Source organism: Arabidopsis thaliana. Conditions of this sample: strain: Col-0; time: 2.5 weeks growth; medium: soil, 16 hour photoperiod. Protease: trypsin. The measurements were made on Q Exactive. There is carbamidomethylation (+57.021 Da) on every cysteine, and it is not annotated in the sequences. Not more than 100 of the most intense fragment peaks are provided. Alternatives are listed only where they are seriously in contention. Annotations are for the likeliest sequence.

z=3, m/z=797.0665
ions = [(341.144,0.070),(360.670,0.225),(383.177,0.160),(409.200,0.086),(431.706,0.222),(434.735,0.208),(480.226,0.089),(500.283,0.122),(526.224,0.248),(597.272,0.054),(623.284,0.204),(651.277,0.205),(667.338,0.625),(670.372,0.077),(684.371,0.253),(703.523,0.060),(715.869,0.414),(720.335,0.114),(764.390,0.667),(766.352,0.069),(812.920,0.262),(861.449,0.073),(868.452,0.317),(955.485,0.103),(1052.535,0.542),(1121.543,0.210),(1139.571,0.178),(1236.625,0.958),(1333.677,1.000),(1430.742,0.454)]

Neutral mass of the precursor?
The neutral mass is 2388.178 Da, from (m/z − 1.00728) × 3.

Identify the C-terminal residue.
Lysine, symbol K.

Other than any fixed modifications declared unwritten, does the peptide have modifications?
Nope.

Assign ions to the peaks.
y_5 = 500.28, y_7 = 684.37, y_9 = 868.45, y_9 2+ = 434.74, y_10 = 955.49, y_11 = 1052.54, y_12 = 1139.57, y_13 = 1236.63, y_14 = 1333.68, y_14 2+ = 667.34, y_15 = 1430.74, y_15 2+ = 715.87, y_16 2+ = 764.39, y_17 2+ = 812.92, y_18 2+ = 861.45, b_6 = 597.27, b_7-NH3 = 651.28, internal-PQD = 341.14, internal-PQDNA = 526.22, internal-PQDNAP = 623.28

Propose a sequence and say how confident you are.
AAPQDNAPPPPPPSPSPSPSPQGAK
Chance of being right: 99%

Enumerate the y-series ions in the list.
y5, y7, y9, y10, y11, y12, y13, y14, y15, y16, y17 and y18.

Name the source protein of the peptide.
Dicarboxylate transporter 2.1, chloroplastic (DIT2-1, Q9FMF7), residues 71 to 95; number of other genes with the same peptide: 1.

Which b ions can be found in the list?
b6.